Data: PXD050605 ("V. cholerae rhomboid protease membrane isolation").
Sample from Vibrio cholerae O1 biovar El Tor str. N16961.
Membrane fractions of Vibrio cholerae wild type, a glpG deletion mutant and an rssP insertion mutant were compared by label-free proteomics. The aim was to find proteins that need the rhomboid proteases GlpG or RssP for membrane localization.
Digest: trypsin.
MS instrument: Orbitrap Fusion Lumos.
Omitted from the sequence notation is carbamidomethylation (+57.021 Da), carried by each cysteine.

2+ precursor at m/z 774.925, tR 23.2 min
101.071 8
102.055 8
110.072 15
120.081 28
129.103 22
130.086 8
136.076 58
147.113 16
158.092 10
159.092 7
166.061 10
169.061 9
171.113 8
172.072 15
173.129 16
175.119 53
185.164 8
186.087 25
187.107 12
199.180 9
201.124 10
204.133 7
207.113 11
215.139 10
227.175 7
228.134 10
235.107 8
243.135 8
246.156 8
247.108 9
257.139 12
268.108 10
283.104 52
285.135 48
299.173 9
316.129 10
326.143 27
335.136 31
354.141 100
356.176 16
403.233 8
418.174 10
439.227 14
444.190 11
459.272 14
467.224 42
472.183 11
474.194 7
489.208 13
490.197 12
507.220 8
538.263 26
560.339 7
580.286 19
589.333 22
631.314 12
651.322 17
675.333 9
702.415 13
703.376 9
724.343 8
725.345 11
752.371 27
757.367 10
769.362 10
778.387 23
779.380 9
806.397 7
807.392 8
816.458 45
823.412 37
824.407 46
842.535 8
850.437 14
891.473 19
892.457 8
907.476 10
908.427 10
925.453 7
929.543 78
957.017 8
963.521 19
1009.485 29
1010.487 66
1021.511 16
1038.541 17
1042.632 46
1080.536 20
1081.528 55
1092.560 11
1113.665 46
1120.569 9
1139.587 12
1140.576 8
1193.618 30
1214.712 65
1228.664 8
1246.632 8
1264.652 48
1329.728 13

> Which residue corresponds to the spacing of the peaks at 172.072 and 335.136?
Subtraction gives 163.064, which matches the residue mass of tyrosine (Y) (163.063).

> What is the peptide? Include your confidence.
NGYTAILNISVLDR, very strong

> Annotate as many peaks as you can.
y8 at 929.543 | y11 at 1214.712 | immonium Y at 136.076 | y1 at 175.119 | y9 at 1042.632 | y10 at 1113.665 | y7 at 816.458 | b3 at 335.136 | y5 at 589.333 | b2 at 172.072 | y6 at 702.415 | b5-H2O at 489.208 | b5-NH3 at 490.197 | b4-H2O at 418.174 | y1-NH3 at 158.092 | y3 at 403.233 | b5 at 507.220

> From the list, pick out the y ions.
y1, y3, y5, y6, y7, y8, y9, y10 and y11.

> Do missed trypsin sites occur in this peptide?
No missed sites.

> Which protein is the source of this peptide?
DUF4426 domain-containing protein (VC_0457, Q9KUQ8), residues 53 to 66.